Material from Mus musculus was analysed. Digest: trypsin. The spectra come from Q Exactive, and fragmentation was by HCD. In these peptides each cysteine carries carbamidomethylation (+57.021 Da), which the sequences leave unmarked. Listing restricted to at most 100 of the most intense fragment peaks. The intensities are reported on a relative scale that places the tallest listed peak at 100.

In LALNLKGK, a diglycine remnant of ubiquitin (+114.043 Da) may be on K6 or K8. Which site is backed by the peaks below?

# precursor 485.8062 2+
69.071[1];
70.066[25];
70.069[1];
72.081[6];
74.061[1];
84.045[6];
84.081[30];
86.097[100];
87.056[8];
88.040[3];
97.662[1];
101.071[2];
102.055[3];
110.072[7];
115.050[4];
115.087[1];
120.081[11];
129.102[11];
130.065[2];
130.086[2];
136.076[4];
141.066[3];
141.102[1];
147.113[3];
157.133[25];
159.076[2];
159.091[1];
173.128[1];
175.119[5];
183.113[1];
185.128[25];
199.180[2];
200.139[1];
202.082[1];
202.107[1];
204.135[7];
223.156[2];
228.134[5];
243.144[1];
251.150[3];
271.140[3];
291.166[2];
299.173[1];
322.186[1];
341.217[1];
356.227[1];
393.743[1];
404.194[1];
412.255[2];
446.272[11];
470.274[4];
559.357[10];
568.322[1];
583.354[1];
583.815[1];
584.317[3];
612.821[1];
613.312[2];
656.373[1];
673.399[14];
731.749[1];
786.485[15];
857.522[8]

The observation of y1 at 147.113 and y2 at 204.135 is consistent with K6 and inconsistent with K8. It is on K6, making the peptide LALNLK(+114.04)GK.

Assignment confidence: 99%
Interpreted peaks:
L/I immonium: 86.10
K-NH3 immonium: 84.08
b2: 185.13
a2: 157.13
y6: 786.49
y5: 673.40
y1-H2O: 129.10
y3: 446.27
y4: 559.36
y7: 857.52
N immonium: 87.06
y2: 204.14
int. LN: 228.13
int. NLK(+114.04): 470.27
y1: 147.11
b4: 412.26
y1-NH3: 130.09
int. ALN: 299.17
int. LNLK(+114.04): 583.35
int. LN-CO: 200.14
y6^2: 393.74
y5-NH3: 656.37
int. LK(+114.04): 356.23
int. LNL: 341.22